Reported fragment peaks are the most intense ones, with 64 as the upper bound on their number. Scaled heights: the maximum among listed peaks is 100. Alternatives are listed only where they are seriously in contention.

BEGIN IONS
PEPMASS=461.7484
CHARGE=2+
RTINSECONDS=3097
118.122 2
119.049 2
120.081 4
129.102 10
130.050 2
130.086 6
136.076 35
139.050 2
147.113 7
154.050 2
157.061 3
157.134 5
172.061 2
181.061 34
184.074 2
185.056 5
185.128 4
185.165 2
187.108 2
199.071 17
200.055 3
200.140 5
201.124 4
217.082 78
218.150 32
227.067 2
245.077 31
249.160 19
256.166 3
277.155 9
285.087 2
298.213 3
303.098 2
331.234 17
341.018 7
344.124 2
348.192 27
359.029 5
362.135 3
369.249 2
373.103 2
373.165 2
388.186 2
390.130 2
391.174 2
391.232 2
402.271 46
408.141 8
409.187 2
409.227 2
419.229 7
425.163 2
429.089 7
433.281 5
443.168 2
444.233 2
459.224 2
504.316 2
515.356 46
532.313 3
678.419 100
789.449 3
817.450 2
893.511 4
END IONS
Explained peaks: y1 = 147.113; y2 = 218.150; y3 = 331.234; y4 = 402.271; y5 = 515.356; y6 = 678.419; b2 = 245.077; b3 = 408.141; y1-H2O = 129.102; y1-NH3 = 130.086; y2-H2O = 200.140; y2-NH3 = 201.124; y7-H2O = 789.449; b2-H2O = 227.067; b3-H2O = 390.130; a2 = 217.082; IA-CO internal = 157.134; IA internal = 185.128; YI-CO internal = 249.160; AIA internal = 256.166; YI internal = 277.155; IAI internal = 298.213; YIA internal = 348.192; IAIA internal = 369.249; imm. Y = 136.076
Potential peptides: {"DEYIAIAK": "99%"}
Theoretical neutral mass: 921.4807 Da | Precursor error: +1.6 ppm | Matched intensity: 77% | Precursor neutral mass: 921.482 Da | Order not shown by the fragments: D1-E2

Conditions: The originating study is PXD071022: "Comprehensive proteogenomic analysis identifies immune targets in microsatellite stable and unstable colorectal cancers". Material from Homo sapiens was analysed. The sample: material: primary tumor tissue (large intestine); clinical group: colorectal adenocarcinoma; extract: HLA class I peptides (W6/32 immunoprecipitation). The samples were not digested with a protease. Recorded on Orbitrap Ascend.